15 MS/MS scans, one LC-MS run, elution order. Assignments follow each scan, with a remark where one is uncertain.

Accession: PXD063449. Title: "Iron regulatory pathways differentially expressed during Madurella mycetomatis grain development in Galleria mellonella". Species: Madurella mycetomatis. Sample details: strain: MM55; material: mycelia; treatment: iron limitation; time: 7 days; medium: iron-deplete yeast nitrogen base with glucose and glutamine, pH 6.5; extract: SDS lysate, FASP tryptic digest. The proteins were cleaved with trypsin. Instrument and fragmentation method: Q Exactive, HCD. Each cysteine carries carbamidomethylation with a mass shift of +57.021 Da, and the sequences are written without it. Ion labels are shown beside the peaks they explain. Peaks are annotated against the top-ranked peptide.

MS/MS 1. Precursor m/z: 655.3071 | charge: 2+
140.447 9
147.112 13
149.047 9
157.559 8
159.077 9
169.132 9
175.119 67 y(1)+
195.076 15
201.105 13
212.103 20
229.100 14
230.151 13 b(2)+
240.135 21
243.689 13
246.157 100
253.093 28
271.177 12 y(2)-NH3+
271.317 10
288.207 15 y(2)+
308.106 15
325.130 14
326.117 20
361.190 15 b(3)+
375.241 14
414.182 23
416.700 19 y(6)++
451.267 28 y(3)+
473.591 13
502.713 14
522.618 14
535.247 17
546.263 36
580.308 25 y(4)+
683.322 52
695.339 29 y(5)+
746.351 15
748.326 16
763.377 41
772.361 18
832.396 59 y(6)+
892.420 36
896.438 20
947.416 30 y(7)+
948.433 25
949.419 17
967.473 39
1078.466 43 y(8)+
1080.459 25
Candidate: TKMDHDEYLR via the M+2 peak
Estimated confidence: confident
Other possibilities: none
PTMs: none | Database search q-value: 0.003 | Observed mass: 1308.600 Da (M+2 peak) | Order not shown by the fragments: T1-K2

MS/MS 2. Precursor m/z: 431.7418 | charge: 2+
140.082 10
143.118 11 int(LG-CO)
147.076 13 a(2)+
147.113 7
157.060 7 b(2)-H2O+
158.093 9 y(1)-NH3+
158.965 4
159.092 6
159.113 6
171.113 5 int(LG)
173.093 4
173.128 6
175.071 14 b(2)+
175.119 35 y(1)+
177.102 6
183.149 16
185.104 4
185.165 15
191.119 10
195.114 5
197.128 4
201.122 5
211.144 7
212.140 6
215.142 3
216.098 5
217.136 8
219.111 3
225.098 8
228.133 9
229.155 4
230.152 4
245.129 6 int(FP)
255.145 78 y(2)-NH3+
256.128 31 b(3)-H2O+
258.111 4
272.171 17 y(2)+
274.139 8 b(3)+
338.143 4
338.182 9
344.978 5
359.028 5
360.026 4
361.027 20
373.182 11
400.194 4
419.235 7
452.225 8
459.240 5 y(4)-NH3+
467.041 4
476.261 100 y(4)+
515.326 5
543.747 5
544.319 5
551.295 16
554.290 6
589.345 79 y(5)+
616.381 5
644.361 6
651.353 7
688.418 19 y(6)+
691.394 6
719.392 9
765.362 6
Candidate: SSVLGFPR
Estimated confidence: confident
Other possibilities: none
PTMs: none | Precursor error: -2.1 ppm | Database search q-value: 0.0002 | Observed mass: 861.469 Da | Order not shown by the fragments: G5-F6

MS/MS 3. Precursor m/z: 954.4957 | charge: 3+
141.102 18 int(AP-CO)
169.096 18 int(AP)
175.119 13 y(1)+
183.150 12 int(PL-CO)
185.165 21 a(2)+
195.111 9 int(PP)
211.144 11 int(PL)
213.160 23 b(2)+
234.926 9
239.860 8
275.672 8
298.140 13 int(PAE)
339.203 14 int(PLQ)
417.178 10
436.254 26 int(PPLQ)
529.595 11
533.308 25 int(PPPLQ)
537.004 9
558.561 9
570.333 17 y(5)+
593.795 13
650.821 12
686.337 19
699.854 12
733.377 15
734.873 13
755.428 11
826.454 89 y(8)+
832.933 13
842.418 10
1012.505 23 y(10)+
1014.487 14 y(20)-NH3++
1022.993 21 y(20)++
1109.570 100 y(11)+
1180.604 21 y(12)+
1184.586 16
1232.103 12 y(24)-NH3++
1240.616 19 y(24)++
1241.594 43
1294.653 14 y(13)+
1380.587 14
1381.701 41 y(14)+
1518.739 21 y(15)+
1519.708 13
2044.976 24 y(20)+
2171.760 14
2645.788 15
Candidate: LVAPPPLQPAETQHSNAPADANAGPQIR via the M+1 peak
Estimated confidence: fairly confident
Other possibilities: none
PTMs: none | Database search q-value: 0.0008 | Observed mass: 2860.465 Da (M+1 peak) | Order not shown by the fragments: L1-V2, A3-P4, P5-Q8, P9-Q13, A19-D20, A21-A23, G24-I27

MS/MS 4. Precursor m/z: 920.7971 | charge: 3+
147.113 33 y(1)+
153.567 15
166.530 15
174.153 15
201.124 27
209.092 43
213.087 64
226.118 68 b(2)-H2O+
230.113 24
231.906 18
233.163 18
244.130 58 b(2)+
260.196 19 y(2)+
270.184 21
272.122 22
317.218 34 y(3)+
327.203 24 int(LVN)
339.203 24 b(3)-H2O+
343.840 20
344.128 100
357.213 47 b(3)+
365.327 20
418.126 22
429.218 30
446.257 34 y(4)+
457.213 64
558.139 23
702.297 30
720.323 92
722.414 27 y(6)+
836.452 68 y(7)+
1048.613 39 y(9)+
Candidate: DKLESEEKTEHQQELVNLYEGLK via the M+1 peak
Estimated confidence: fairly confident
Other possibilities: none
PTMs: none | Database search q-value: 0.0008 | Observed mass: 2759.369 Da (M+1 peak) | Order not shown by the fragments: D1-K2, E4-E14, L15-V16, L18-Y19

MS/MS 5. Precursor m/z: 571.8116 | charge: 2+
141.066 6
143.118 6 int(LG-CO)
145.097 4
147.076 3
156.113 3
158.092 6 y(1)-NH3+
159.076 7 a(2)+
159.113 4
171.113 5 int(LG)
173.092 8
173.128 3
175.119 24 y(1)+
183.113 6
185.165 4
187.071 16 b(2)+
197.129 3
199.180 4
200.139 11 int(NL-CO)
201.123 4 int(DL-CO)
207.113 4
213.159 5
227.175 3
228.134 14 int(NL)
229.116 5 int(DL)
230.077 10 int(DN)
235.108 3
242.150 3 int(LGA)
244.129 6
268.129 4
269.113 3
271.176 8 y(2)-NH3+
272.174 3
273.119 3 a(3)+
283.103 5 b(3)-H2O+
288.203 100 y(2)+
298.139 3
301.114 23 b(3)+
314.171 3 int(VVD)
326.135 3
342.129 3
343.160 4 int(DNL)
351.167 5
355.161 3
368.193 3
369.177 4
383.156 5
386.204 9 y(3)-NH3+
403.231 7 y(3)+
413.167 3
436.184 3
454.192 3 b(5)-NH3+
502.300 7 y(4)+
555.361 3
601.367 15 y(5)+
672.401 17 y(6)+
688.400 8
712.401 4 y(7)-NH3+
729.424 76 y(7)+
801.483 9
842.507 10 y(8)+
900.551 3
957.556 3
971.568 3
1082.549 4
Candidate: ADNLGAVVDLR
Estimated confidence: confident
Other possibilities: none
PTMs: none | Precursor error: -0.4 ppm | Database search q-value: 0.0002 | Observed mass: 1141.609 Da | Order not shown by the fragments: A1-D2

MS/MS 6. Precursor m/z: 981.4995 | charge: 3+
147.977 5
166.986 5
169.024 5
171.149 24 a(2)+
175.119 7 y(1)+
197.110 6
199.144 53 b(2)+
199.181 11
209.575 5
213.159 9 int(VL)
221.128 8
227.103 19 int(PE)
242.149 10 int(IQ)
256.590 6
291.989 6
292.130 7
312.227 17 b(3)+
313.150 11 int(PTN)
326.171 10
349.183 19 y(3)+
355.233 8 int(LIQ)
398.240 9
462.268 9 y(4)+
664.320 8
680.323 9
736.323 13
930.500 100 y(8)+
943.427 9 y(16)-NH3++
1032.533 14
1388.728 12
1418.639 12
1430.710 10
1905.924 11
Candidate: VVLIQVTSPTNIEEENEDPENKISSR via the M+2 peak
Estimated confidence: tentative
Other possibilities: none
Observed mass: 2941.477 Da (M+2 peak)

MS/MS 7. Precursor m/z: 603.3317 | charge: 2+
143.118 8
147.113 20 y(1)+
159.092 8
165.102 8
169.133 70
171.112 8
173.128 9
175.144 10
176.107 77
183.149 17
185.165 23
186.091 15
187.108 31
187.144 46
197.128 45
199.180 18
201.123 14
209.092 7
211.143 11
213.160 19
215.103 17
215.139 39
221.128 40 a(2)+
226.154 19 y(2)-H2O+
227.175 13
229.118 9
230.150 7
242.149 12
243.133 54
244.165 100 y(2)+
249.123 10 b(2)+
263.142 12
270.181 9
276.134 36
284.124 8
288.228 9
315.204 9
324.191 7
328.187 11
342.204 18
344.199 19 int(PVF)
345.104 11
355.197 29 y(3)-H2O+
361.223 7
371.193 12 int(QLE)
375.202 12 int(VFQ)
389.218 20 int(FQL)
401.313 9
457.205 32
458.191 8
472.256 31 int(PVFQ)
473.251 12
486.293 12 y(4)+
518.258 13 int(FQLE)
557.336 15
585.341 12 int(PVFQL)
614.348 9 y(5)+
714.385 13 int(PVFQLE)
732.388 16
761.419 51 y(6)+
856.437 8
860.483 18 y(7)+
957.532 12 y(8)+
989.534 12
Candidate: FTPVFQLEPK
Estimated confidence: confident
Other possibilities: none
PTMs: none | Precursor error: -0.3 ppm | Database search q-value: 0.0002 | Observed mass: 1204.649 Da | Order not shown by the fragments: F1-T2, L7-E8

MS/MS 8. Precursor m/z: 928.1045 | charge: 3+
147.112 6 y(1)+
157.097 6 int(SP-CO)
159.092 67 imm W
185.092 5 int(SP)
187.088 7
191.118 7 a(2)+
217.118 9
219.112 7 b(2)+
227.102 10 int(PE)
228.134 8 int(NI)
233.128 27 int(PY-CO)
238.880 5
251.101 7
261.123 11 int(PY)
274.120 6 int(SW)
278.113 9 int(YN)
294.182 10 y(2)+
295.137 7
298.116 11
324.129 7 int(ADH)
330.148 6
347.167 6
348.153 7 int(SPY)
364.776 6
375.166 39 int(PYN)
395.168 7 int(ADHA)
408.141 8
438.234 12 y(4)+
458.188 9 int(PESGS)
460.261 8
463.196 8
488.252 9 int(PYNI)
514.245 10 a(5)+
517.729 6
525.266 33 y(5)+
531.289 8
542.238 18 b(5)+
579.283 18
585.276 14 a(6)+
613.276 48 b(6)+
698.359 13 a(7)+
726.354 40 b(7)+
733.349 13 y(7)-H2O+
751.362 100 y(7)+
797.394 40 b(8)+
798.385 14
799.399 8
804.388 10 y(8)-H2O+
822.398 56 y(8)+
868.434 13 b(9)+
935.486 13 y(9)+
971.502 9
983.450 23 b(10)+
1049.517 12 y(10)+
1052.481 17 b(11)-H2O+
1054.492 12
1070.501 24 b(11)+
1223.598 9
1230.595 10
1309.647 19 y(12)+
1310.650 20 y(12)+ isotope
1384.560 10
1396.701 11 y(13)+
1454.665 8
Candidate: AFADHALAADSWQSPYNIAPESGSFK via the M+2 peak
Estimated confidence: confident
Other possibilities: none
PTMs: none | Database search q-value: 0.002 | Observed mass: 2781.292 Da (M+2 peak) | Order not shown by the fragments: A1-F2, A3-H5, W12-Q13, P15-Y16, P20-E21, G23-S24

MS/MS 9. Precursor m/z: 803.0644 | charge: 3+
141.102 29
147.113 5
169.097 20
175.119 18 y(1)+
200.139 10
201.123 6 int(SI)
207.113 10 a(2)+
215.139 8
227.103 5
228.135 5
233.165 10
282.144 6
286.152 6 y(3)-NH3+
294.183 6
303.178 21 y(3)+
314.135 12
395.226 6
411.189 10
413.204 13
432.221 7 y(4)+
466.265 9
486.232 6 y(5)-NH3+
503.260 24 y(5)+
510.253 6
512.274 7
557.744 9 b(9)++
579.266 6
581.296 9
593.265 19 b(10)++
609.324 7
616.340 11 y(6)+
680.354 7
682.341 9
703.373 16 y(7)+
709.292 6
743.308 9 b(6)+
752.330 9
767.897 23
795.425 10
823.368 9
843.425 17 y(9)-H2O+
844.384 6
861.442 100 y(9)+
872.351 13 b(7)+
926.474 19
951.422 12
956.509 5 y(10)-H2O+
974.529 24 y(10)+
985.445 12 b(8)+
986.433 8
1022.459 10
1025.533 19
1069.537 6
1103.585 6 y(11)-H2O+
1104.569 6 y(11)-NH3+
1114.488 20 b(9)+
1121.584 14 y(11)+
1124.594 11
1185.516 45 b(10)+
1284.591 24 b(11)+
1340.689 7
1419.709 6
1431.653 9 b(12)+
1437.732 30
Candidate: YAQNEHELEAVFIGTSIAEGAR via the M+2 peak
Estimated confidence: confident
Other possibilities: none
PTMs: none | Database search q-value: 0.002 | Observed mass: 2406.171 Da (M+2 peak) | Order not shown by the fragments: Y1-H6, G14-T15, G20-A21

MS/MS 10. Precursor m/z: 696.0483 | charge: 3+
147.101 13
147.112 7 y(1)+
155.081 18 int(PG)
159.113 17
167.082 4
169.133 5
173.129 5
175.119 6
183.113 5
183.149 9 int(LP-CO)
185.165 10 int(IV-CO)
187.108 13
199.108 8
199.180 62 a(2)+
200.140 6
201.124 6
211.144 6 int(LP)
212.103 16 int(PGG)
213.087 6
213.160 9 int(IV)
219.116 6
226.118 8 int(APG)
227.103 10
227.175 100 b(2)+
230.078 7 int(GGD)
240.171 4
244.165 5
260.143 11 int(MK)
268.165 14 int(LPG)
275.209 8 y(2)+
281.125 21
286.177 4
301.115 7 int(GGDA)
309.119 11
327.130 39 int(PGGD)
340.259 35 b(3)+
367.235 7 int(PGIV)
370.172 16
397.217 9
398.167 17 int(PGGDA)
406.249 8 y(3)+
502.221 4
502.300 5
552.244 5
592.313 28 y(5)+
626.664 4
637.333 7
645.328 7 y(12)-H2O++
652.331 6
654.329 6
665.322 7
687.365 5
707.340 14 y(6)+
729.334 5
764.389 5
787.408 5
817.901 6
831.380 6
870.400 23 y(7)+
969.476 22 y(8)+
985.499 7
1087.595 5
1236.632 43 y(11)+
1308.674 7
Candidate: LLLLPGGDAPGIVYDGEMKK
Estimated confidence: confident
Other possibilities: none
PTMs: none | Precursor error: +2.4 ppm | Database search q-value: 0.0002 | Observed mass: 2085.123 Da | Order not shown by the fragments: L4-A9, P10-I12, G16-E17

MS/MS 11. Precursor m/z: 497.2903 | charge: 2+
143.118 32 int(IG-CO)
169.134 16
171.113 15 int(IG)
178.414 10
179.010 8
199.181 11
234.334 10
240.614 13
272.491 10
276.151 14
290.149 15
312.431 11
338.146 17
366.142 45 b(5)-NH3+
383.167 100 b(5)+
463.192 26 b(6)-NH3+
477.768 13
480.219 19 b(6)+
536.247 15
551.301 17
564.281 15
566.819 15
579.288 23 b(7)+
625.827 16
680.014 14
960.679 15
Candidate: PGGGNPVIGLL
Estimated confidence: leaning
Other possibilities: none
Observed mass: 992.566 Da

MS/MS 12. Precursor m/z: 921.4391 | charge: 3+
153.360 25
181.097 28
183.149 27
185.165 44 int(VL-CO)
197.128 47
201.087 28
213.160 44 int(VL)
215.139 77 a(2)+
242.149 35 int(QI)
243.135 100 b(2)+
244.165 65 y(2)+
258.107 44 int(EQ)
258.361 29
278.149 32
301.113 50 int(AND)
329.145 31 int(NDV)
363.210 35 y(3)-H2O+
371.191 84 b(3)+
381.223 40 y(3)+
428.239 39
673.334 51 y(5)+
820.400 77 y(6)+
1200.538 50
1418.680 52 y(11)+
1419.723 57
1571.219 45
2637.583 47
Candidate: LEQIANDVCN[Deamidated]SVLENIEFYEHPK
Estimated confidence: tentative
Other possibilities: LEQIAN[Deamidated]DVCNSVLENIEFYEHPK, tentative; LEQIANDVCNSVLENIEFYEHPK via the M+1 peak, doubtful
A deamidated peptide is hard to tell from a heavier isotope of the unmodified one.
Observed mass: 2761.295 Da

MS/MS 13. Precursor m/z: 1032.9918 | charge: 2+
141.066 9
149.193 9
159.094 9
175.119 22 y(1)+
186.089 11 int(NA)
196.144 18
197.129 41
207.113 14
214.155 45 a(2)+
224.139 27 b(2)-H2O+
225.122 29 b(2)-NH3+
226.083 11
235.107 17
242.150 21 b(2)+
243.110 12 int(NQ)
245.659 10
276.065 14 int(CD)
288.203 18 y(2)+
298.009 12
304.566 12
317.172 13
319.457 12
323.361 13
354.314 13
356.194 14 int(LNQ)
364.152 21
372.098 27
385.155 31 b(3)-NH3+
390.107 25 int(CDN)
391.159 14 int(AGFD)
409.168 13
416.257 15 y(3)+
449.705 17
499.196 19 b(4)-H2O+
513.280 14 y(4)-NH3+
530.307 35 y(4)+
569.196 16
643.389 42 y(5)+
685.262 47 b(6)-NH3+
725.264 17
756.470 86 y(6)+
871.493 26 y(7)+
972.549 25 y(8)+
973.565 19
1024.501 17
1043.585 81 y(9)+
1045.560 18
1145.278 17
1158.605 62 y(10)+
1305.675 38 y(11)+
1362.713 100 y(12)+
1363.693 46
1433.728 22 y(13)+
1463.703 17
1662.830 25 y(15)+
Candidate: QLCDNAGFDATDILNQLR via the M+1 peak
Estimated confidence: confident
Other possibilities: none
PTMs: only the fixed ones | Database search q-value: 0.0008 | Observed mass: 2063.969 Da (M+1 peak) | Order not shown by the fragments: Q1-L2, D4-N5

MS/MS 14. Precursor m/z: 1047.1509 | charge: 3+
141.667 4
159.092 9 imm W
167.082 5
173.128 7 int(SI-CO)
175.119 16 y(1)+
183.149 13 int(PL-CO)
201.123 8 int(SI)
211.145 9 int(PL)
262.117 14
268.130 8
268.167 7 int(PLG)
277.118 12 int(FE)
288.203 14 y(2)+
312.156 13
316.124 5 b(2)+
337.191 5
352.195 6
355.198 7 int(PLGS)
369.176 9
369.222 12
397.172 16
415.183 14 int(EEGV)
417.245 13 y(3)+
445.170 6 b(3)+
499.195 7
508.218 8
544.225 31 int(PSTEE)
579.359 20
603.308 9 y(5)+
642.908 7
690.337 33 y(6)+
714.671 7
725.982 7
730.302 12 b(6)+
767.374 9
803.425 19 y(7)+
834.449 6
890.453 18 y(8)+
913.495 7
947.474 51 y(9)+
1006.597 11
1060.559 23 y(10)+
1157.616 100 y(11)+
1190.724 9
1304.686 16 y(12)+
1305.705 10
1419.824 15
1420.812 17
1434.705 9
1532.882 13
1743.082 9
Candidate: WEEEGVFEVDAPSTEEFPLGSISADELR via the M+1 peak
Estimated confidence: confident
Other possibilities: none
PTMs: none | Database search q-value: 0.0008 | Observed mass: 3138.431 Da (M+1 peak) | Order not shown by the fragments: W1-E2, E4-V6, F7-E16, A24-D25

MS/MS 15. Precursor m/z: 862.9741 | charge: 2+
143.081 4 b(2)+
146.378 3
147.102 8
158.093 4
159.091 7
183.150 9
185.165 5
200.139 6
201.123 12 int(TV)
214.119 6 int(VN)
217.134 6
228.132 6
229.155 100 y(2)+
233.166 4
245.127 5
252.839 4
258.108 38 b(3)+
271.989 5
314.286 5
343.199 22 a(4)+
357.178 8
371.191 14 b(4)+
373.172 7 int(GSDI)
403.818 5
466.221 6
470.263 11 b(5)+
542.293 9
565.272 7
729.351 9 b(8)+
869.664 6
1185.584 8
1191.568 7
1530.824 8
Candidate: AADIVGSDIIGTVVNAPL
Estimated confidence: fairly confident
Other possibilities: none
PTMs: none | Precursor error: -1.1 ppm | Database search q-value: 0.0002 | Observed mass: 1723.934 Da | Order not shown by the fragments: G6-D8, I9-A16, P17-L18